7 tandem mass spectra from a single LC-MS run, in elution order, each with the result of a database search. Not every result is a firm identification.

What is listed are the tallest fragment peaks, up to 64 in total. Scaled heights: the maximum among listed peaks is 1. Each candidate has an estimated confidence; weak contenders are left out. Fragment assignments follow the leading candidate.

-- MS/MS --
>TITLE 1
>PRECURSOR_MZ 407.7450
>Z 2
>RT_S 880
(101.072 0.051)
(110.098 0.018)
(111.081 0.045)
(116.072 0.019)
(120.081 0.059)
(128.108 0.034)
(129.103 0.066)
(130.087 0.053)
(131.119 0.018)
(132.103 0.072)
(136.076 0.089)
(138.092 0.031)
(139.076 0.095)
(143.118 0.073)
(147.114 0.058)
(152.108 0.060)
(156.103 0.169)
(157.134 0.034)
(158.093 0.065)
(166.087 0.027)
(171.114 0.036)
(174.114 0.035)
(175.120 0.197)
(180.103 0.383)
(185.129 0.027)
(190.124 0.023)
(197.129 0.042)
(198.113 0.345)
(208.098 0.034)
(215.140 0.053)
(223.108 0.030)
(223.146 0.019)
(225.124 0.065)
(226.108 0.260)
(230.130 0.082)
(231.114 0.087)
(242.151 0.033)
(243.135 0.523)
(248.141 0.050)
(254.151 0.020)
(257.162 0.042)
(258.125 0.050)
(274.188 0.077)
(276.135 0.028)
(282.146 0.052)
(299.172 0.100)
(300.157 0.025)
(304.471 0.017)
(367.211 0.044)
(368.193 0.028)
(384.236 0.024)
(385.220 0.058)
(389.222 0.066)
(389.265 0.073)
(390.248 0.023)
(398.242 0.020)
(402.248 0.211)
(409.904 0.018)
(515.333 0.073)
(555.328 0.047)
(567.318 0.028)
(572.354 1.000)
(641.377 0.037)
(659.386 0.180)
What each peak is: internal-GL-CO at 143.118; y1-NH3 at 158.093; internal-GL at 171.114; y1 at 175.120; a2 at 215.140; b2-H2O at 225.124; b2 at 243.135; b3-H2O at 282.146; b3 at 300.157; y3-H2O at 384.236; y3-NH3 at 385.220; internal-GLIN at 398.242; y3 at 402.248; y4 at 515.333; y5-NH3 at 555.328; y5 at 572.354
Call: LEGLINR (confidence 90%)
PTMs: none
Formula: C35H63N11O11
Mass error: +5.6 ppm

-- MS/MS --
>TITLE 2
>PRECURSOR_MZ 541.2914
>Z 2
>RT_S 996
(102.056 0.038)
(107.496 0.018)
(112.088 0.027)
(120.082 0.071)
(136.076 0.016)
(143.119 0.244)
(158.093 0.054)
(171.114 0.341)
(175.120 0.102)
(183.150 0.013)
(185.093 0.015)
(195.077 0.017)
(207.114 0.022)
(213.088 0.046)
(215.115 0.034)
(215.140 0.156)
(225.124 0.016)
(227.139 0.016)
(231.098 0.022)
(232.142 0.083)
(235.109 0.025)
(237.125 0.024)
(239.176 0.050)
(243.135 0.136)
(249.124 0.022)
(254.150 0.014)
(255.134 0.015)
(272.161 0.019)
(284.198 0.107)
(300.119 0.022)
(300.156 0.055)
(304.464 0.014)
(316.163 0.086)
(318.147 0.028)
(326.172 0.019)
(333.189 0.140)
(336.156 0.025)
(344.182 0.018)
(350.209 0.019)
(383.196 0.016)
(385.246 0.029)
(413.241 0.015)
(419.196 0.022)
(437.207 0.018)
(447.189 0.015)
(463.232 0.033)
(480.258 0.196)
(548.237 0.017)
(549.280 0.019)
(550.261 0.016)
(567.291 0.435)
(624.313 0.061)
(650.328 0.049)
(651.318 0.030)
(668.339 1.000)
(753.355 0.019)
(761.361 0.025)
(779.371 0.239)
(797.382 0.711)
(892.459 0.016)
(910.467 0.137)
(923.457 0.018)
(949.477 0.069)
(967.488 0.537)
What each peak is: E immonium at 102.056; R-NH3 immonium at 112.088; F immonium at 120.082; a2 at 143.119; y1-NH3 at 158.093; b2 at 171.114; y1 at 175.120; internal-SF-CO at 207.114; internal-ET-H2O at 213.088; y2-NH3 at 215.115; internal-LE-CO at 215.140; internal-LE-H2O at 225.124; internal-ET at 231.098; y2 at 232.142; internal-SF at 235.109; internal-LE at 243.135; internal-FT at 249.124; b3 at 284.198; internal-GLE at 300.156; y3-NH3 at 316.163; internal-TSF-H2O at 318.147; internal-LET-H2O at 326.172; y3 at 333.189; internal-TSF at 336.156; internal-LET at 344.182; a4 at 385.246; b4 at 413.241; internal-TSFT at 437.207; y4-NH3 at 463.232; y4 at 480.258; y5-H2O at 549.280; y5-NH3 at 550.261; y5 at 567.291; y6-H2O at 650.328; y6-NH3 at 651.318; y6 at 668.339; y7-H2O at 779.371; y7 at 797.382; y8-H2O at 892.459; y8 at 910.467; y9-H2O at 949.477; y9 at 967.488
Call: LGLETSFTGR isolated at M+1 (confidence 99%)
PTMs: none
Formula: C47H77N13O16

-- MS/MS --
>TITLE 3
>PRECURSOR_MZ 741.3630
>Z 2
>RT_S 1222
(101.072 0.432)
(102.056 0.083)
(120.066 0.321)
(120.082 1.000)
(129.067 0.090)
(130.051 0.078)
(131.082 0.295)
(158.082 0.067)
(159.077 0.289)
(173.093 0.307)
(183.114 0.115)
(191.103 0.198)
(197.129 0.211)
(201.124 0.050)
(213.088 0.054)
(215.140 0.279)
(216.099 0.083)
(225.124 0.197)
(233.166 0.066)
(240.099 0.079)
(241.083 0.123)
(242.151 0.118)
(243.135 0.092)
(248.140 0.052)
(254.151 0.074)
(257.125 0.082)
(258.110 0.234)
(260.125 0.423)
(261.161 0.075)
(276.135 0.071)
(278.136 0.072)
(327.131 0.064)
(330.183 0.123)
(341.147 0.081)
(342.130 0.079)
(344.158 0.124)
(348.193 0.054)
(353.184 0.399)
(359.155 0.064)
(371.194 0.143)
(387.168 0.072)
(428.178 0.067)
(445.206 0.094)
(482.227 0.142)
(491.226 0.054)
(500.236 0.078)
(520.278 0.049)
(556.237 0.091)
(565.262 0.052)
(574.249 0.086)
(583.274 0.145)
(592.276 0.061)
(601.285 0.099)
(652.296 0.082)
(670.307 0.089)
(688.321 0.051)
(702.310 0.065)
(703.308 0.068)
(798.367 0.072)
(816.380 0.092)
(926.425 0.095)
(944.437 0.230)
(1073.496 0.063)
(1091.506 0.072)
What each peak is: Q immonium at 101.072; a1 at 102.056; y1 at 120.066; F immonium at 120.082; internal-SA-CO at 131.082; internal-SA at 159.077; y2-H2O at 173.093; internal-LS-H2O at 183.114; y2 at 191.103; internal-LS at 201.124; a2 at 215.140; internal-SQ at 216.099; b2-H2O at 225.124; internal-FL-CO at 233.166; internal-QE-H2O at 240.099; internal-LQ at 242.151; b2 at 243.135; internal-QF-CO at 248.140; internal-QQ at 257.125; internal-QE at 258.110; y3-H2O at 260.125; internal-FL at 261.161; internal-QF at 276.135; y3 at 278.136; internal-FLS-H2O at 330.183; internal-QET-H2O at 341.147; internal-SQQ at 344.158; internal-FLS at 348.193; b3-H2O at 353.184; internal-QET at 359.155; b3 at 371.194; internal-TSQQ at 445.206; b4-H2O at 482.227; internal-SQQF at 491.226; b4 at 500.236; y5-H2O at 520.278; b5-H2O at 583.274; b5 at 601.285; b6-H2O at 670.307; b6 at 688.321; b7-H2O at 798.367; b7 at 816.380; b8-H2O at 926.425; b8 at 944.437; b9-H2O at 1073.496; b9 at 1091.506
Call: ELQETSQQFLSAT (confidence 99%)
PTMs: none
Formula: C63H100N16O25
Mass error: +4.6 ppm

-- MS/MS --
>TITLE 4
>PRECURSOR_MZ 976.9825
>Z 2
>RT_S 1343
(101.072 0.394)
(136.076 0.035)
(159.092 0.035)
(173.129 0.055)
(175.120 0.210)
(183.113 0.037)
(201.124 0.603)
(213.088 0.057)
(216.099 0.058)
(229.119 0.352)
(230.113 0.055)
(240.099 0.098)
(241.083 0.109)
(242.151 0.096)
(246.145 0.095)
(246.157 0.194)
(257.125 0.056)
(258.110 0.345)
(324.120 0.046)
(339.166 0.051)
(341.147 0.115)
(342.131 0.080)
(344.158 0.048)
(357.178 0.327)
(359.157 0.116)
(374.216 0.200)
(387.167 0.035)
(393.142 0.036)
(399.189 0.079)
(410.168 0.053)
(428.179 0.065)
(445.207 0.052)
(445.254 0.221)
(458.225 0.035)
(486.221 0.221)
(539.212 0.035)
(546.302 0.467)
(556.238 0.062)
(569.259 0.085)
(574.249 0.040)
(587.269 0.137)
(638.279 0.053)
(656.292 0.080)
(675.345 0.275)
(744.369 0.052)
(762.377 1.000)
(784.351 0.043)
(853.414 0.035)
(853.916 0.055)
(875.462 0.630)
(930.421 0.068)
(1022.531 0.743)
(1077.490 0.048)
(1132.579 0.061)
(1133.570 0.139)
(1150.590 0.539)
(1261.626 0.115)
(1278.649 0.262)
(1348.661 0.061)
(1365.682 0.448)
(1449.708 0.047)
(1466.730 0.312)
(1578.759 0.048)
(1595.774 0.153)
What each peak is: Q immonium at 101.072; y1 at 175.120; a2 at 201.124; internal-SQ at 216.099; b2 at 229.119; internal-QE-CO at 230.113; internal-QE-H2O at 240.099; internal-LQ at 242.151; y2 at 246.157; internal-QQ at 257.125; internal-QE at 258.110; b3-H2O at 339.166; internal-QET-H2O at 341.147; internal-SQQ at 344.158; b3 at 357.178; internal-QET at 359.157; y3 at 374.216; internal-TSQQ at 445.207; y4 at 445.254; a4 at 458.225; b4 at 486.221; y5 at 546.302; b5-H2O at 569.259; b5 at 587.269; b6-H2O at 656.292; y6 at 675.345; y7-H2O at 744.369; y7 at 762.377; b7-H2O at 784.351; y15-H2O++ at 853.414; y15-H2O++ iso1 at 853.916; y8 at 875.462; b8 at 930.421; y9 at 1022.531; b9 at 1077.490; y10-H2O at 1132.579; y10-NH3 at 1133.570; y10 at 1150.590; y11-NH3 at 1261.626; y11 at 1278.649; y12-NH3 at 1348.661; y12 at 1365.682; y13-NH3 at 1449.708; y13 at 1466.730; y14 at 1595.774
Call: DLQETSQQFLSETAQAR isolated at M+1 (confidence 90%)
PTMs: none
Formula: C81H130N24O32

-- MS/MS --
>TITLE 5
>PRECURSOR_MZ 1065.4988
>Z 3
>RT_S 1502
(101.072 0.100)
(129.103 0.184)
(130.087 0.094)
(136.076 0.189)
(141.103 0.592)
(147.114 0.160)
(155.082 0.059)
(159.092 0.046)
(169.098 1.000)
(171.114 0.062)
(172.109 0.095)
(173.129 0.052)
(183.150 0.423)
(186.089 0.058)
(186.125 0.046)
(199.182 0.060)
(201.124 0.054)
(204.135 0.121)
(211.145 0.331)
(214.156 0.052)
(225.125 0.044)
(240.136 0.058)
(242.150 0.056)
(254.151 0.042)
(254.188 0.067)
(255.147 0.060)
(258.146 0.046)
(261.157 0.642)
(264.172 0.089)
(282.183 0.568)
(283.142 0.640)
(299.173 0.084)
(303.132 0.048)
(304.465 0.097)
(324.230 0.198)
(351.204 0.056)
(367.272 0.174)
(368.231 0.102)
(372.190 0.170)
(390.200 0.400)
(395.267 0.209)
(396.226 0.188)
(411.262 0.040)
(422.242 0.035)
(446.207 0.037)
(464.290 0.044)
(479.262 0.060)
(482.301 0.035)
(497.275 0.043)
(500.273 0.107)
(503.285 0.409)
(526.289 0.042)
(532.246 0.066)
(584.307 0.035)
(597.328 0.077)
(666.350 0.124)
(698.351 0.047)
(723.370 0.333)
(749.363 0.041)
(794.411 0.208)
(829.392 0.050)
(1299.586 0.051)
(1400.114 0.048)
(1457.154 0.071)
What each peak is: y1-H2O at 129.103; y1-NH3 at 130.087; Y immonium at 136.076; a2 at 141.103; y1 at 147.114; internal-PG at 155.082; b2 at 169.098; internal-LS-CO at 173.129; internal-PI-CO at 183.150; y2-H2O at 186.125; internal-LS at 201.124; y2 at 204.135; internal-PI at 211.145; internal-Q[-17.0265]I at 225.125; a3 at 254.188; y3 at 261.157; b3-H2O at 264.172; b3 at 282.183; internal-TSN at 303.132; internal-PIL at 324.230; a4 at 367.272; y4-H2O at 372.190; y4 at 390.200; b4 at 395.267; internal-PILS at 411.262; b5-H2O at 464.290; b5 at 482.301; y5 at 503.285; internal-PILSD at 526.289; b6 at 597.328; y6 at 666.350; y7 at 723.370; y8 at 794.411; y25++ at 1299.586; y28++ at 1457.154
Call: APILSDSSCKSAYPGQ[-17.0265]ITSNM[+15.9949]FCAGYLEGGK (confidence 25%) or APILSDSSCKSAYPGQITSN[-17.0265]M[+15.9949]FCAGYLEGGK (confidence 5%) or anything else (confidence 70%)
Localization is not certain.

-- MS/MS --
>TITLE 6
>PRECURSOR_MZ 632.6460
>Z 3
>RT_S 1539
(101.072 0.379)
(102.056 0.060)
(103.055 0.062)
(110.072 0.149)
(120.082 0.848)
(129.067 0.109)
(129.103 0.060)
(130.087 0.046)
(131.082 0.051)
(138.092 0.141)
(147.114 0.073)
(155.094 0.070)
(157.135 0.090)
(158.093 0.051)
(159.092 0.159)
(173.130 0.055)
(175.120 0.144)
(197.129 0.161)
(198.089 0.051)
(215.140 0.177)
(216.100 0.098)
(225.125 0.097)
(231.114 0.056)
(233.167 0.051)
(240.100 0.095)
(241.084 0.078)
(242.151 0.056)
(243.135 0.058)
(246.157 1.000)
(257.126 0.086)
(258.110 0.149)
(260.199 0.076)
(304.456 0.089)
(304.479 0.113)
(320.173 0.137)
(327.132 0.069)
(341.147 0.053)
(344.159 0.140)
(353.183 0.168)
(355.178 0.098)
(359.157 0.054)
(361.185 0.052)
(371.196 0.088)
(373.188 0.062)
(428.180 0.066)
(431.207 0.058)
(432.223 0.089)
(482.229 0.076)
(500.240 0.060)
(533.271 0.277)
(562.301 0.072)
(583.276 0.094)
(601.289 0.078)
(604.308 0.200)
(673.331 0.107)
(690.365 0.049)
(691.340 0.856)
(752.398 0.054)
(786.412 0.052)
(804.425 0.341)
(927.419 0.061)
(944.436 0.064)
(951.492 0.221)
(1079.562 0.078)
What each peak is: Q immonium at 101.072; a1 at 102.056; F immonium at 120.082; y1-NH3 at 158.093; y1 at 175.120; internal-SQ-H2O at 198.089; a2 at 215.140; internal-SQ at 216.100; b2-H2O at 225.125; internal-QE-H2O at 240.100; internal-LQ at 242.151; b2 at 243.135; y2 at 246.157; internal-QQ at 257.126; internal-QE at 258.110; internal-QET-H2O at 341.147; y3-NH3 at 344.159; b3-H2O at 353.183; internal-QET at 359.157; y3 at 361.185; b3 at 371.196; y4 at 432.223; b4-H2O at 482.229; b4 at 500.240; y5 at 533.271; b5-H2O at 583.276; b5 at 601.289; y6 at 604.308; y7-H2O at 673.331; y7 at 691.340; y8-H2O at 786.412; y8 at 804.425; b8 at 944.436; y9 at 951.492; y10 at 1079.562
Call: ELQETSQQFLSATADAR isolated at M+1 (confidence 99%)
PTMs: none
Formula: C79H127N23O31

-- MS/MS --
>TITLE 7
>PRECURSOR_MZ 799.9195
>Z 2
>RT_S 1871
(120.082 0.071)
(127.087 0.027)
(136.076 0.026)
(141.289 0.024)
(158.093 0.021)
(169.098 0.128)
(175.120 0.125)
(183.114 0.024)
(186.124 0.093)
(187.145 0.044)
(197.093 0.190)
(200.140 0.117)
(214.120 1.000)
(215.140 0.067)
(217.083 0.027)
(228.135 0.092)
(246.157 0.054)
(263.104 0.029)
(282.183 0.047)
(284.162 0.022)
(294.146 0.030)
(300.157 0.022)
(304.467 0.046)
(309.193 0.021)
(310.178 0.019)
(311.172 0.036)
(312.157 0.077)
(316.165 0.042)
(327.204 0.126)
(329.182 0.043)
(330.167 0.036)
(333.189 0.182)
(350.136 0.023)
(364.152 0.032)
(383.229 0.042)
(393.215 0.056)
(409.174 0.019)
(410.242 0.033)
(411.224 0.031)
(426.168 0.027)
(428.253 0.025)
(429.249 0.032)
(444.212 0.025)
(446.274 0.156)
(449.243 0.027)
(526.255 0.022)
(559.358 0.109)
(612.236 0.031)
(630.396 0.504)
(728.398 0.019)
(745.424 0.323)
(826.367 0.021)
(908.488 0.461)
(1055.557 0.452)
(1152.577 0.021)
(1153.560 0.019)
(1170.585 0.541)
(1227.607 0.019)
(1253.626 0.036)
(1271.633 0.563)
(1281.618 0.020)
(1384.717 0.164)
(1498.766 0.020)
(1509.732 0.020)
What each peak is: F immonium at 120.082; Y immonium at 136.076; y1-NH3 at 158.093; y1 at 175.120; a2 at 186.124; internal-LT-CO at 187.145; b2-NH3 at 197.093; internal-NL-CO at 200.140; b2 at 214.120; internal-LT at 215.140; internal-TD at 217.083; internal-NL at 228.135; y2 at 246.157; internal-DF at 263.104; internal-DAL at 300.157; b3-H2O at 309.193; b3-NH3 at 310.178; internal-NLT-H2O at 311.172; internal-LTD-H2O at 312.157; y3-NH3 at 316.165; b3 at 327.204; internal-NLT at 329.182; internal-LTD at 330.167; y3 at 333.189; internal-YDA at 350.136; internal-TDF at 364.152; b4-H2O at 410.242; b4-NH3 at 411.224; internal-DFY at 426.168; b4 at 428.253; y4-NH3 at 429.249; internal-NLTD at 444.212; y4 at 446.274; b5-NH3 at 526.255; y5 at 559.358; y6 at 630.396; y7-NH3 at 728.398; y7 at 745.424; y8 at 908.488; y9 at 1055.557; y10-NH3 at 1153.560; y10 at 1170.585; y11-H2O at 1253.626; y11 at 1271.633; y12 at 1384.717; y13 at 1498.766
Call: VNLTDFYDALLSAR isolated at M+1 (confidence 99%)
PTMs: none
Formula: C72H112N18O23

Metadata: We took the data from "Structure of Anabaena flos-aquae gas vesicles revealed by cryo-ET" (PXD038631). Taxonomy: Dolichospermum flos-aquae 04-10. Sample details: material: purified gas vesicles; treatment: cross-linker DSSO. Enzymatic digestion was performed using trypsin. The instrument in this experiment was Q Exactive HF; ions were fragmented by HCD.